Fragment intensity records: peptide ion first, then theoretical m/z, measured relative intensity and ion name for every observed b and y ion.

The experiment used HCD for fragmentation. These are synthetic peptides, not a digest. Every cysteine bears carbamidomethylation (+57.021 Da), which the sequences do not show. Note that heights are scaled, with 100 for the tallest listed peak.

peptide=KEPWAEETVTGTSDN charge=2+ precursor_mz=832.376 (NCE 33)
133.061 <100> [y1]
248.088 <55> [y2]
258.145 <22> [b2]
335.120 <46> [y3]
436.167 <15> [y4]
486.227 <6> [b8^2]
493.189 <16> [y5]
541.277 <21> [b4]
586.285 <8> [b10^2]
594.237 <41> [y6]
612.314 <23> [b5]
614.796 <3> [b11^2]
665.320 <2> [b12^2]
693.305 <4> [y7]
741.357 <19> [b6]
794.353 <2> [y8]
870.399 <17> [b7]
971.447 <26> [b8]
1070.515 <34> [b9]
1171.563 <15> [b10]
1228.584 <6> [b11]
1329.632 <4> [b12]

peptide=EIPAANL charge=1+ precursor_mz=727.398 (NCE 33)
243.134 <6> [b2]
246.145 <7> [y2]
317.182 <10> [y3]
340.187 <4> [b3]
388.219 <2> [y4]
482.261 <6> [b5]
485.272 <100> [y5]
596.304 <2> [b6]

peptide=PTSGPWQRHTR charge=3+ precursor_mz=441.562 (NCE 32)
175.119 <11> [y1]
199.108 <5> [b2]
276.167 <3> [y2]
413.226 <6> [y3]
490.762 <4> [y7^2]
519.273 <12> [y8^2]
524.260 <1> [b9^2]
562.789 <68> [y9^2]
613.313 <100> [y10^2]

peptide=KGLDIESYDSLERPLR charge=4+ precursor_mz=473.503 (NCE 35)
175.119 <25> [y1]
186.124 <2> [b2]
271.182 <9> [y4^2]
288.203 <4> [y2]
299.208 <9> [b3]
335.703 <4> [y5^2]
385.256 <13> [y3]
392.245 <7> [y6^2]
414.235 <52> [b4]
435.761 <71> [y7^2]
493.275 <84> [y8^2]
527.319 <41> [b5]
541.357 <2> [y4]
574.807 <38> [y9^2]
618.323 <100> [y10^2]
656.361 <10> [b6]
682.844 <14> [y11^2]
743.393 <5> [b7]

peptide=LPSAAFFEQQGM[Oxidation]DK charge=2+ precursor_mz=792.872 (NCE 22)
147.113 <7> [y1]
211.144 <19> [b2]
262.140 <6> [y2]
298.176 <15> [b3]
369.213 <16> [b4]
440.250 <36> [b5]
466.197 <18> [y4]
587.319 <33> [b6]
594.255 <16> [y5]
687.803 <8> [y12^2]
722.314 <17> [y6]
734.387 <17> [b7]
736.330 <100> [y13^2]
851.356 <37> [y7]
863.430 <6> [b8]
991.488 <6> [b9]
998.425 <67> [y8]
1119.547 <8> [b10]
1145.493 <65> [y9]
1216.530 <28> [y10]
1287.567 <9> [y11]
1374.599 <21> [y12]

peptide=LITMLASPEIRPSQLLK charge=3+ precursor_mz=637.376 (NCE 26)
147.113 <2> [y1]
227.175 <18> [b2]
260.197 <1> [y2]
328.223 <8> [b3]
459.264 <4> [b4]
477.808 <2> [y8^2]
572.348 <2> [b5]
590.856 <7> [y10^2]
634.372 <16> [y11^2]
669.891 <39> [y12^2]
726.433 <41> [y13^2]
791.953 <22> [y14^2]
842.477 <100> [y15^2]
899.019 <2> [y16^2]
1180.705 <3> [y10]

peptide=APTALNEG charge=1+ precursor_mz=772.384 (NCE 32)
169.097 <12> [b2]
270.145 <74> [b3]
319.125 <15> [y3]
341.182 <100> [b4]
454.266 <40> [b5]
568.309 <29> [b6]
697.352 <24> [b7]
701.346 <11> [y7]

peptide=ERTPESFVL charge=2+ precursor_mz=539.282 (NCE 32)
132.102 <14> [y1]
231.170 <12> [y2]
286.151 <1> [b2]
350.667 <3> [b6^2]
387.199 <2> [b3]
424.201 <5> [b7^2]
613.294 <8> [b5]
700.326 <29> [b6]
847.394 <100> [b7]
946.463 <21> [b8]